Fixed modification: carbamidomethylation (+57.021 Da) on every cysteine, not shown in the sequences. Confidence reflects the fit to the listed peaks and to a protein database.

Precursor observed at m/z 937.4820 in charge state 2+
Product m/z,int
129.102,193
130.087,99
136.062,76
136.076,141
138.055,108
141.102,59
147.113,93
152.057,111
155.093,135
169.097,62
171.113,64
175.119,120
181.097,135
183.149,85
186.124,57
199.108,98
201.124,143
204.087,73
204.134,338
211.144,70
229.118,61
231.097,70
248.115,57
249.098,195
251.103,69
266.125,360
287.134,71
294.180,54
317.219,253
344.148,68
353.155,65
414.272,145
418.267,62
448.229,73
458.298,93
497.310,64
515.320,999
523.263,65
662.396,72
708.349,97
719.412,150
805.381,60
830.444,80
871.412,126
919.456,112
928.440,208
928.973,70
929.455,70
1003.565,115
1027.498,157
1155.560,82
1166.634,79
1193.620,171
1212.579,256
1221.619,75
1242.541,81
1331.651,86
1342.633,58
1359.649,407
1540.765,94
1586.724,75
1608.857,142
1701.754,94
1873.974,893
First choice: none found
Neutral mass: 1872.949 Da

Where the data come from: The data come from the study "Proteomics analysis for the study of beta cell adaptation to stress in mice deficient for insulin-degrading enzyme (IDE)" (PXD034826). Sample organism: Mus musculus. Sample conditions: strain: NOD; material: pancreatic islets. enzyme=trypsin. Which instrument? timsTOF. The peak lists were processed by MaxQuant, which moves fragments of known charge to their 1+ m/z.